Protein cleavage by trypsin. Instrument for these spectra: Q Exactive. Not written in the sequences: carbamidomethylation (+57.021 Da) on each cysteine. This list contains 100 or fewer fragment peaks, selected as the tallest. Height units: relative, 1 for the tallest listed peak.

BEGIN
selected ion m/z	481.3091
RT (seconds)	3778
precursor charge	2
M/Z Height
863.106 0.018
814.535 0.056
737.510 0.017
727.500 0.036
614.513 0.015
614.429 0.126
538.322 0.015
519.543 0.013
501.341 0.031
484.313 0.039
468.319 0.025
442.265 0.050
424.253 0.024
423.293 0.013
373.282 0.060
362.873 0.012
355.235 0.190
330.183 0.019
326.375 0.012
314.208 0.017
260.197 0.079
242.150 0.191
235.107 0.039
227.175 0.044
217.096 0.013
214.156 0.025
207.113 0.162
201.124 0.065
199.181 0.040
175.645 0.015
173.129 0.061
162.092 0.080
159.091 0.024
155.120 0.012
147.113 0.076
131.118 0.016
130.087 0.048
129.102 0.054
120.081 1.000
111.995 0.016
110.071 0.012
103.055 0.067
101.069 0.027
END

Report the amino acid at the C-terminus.
K, lysine.

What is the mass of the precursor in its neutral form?
Neutral mass: 960.604 Da; formula: (m/z − 1.00728) × 2.

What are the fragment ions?
147.113	y1
260.197	y2
373.282	y3
501.341	y4
614.429	y5
727.500	y6
814.535	y7
235.107	b2
129.102	y1-18
130.087	y1-17
484.313	y4-17
217.096	b2-18
330.183	b3-18
207.113	a2
173.129	internal SI-28
199.181	internal IL-28
201.124	internal SI
214.156	internal LQ-28
227.175	internal IL
242.150	internal LQ
314.208	internal SIL
355.235	internal ILQ
442.265	internal SILQ
468.319	internal ILQI
120.081	Imm-F

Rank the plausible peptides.
FSILQILK
Confidence: 99%

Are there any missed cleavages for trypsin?
Zero.

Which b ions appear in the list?
b2.

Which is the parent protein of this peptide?
Nucleoside transporter/FeoB GTPase Gate domain-containing protein (TPE_2781, S6A2C5, Treponema pedis), residues 9 to 16.

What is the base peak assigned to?
The annotation at m/z 120.081 is Imm-F, which stands for the immonium ion of phenylalanine.